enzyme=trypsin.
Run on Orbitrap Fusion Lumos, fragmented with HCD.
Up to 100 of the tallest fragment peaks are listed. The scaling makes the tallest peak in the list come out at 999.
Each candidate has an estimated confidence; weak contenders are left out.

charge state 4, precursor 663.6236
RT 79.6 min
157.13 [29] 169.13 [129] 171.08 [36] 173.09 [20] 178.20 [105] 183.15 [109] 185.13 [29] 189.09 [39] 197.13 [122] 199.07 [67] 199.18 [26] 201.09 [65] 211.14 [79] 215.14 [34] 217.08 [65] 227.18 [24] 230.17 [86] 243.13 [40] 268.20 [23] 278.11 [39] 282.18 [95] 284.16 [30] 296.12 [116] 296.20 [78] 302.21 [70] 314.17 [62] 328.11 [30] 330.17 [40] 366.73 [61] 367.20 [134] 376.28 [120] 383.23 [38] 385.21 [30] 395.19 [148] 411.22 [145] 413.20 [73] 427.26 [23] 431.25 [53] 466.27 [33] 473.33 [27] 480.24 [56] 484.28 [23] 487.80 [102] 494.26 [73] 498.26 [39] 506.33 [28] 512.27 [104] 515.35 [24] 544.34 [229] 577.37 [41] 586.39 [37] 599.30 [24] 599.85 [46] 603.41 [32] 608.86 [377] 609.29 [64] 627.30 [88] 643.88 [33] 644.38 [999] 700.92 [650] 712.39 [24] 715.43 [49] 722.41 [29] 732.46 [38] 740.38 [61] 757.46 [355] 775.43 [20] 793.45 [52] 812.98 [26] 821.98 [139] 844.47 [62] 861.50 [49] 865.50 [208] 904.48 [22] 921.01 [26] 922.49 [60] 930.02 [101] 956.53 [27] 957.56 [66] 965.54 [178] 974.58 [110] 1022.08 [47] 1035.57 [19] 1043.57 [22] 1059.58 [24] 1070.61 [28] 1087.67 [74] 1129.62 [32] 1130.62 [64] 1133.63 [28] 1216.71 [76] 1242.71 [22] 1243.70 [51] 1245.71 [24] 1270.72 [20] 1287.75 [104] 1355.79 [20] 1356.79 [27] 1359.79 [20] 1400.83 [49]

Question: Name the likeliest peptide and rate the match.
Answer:
  ESPVVPLAESELLAEILEEARK(tmt), 99%

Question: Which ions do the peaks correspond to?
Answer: 376.28 y1, 603.41 y3, 302.21 y3++, 732.46 y4, 366.73 y4++, 861.50 y5, 431.25 y5++, 974.58 y6, 487.80 y6++, 1087.67 y7, 544.34 y7++, 1216.71 y8, 608.86 y8++, 1287.75 y9, 644.38 y9++, 1400.83 y10, 700.92 y10++, 757.46 y11++, 821.98 y12++, 865.50 y13++, 930.02 y14++, 965.54 y15++, 1022.08 y16++, 1070.61 y17++, 217.08 b2, 413.20 b4, 512.27 b5, 722.41 b7, 793.45 b8, 922.49 b9, 515.35 y2-NH3, 586.39 y3-NH3, 715.43 y4-NH3, 844.47 y5-NH3, 957.56 y6-NH3, 599.85 y8-H2O++, 1270.72 y9-NH3, 812.98 y12-H2O++, 921.01 y14-H2O++, 956.53 y15-H2O++, 199.07 b2-H2O, 296.12 b3-H2O, 395.19 b4-H2O, 494.26 b5-H2O, 775.43 b8-H2O, 904.48 b9-H2O, 189.09 a2, 385.21 a4, 484.28 a5, 157.13 int. LA-CO, 169.13 int. PV-CO, 173.09 int. AE-CO, 183.15 int. PL-CO, 185.13 int. LA, 197.13 int. PV, 199.18 int. LL-CO, 201.09 int. AE, 211.14 int. PL, 215.14 int. EL-CO, 227.18 int. LL, 243.13 int. EL, 282.18 int. PLA, 284.16 int. SPV, 296.20 int. PVV, 314.17 int. LAE, 330.17 int. SEL, 383.23 int. SPVV, 411.22 int. PLAE, 427.26 int. ELLA, 498.26 int. PLAES, 506.33 int. PVVPL, 577.37 int. PVVPLA, 627.30 int. PLAESE, 230.17 cleaved tag

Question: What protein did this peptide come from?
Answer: Trans-1,2-dihydrobenzene-1,2-diol dehydrogenase (Dhdh, Q9DBB8), residues 301 to 322.

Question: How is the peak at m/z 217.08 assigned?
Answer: m/z 217.08 corresponds to b2, i.e. the first 2 residues (ES), charge 1+.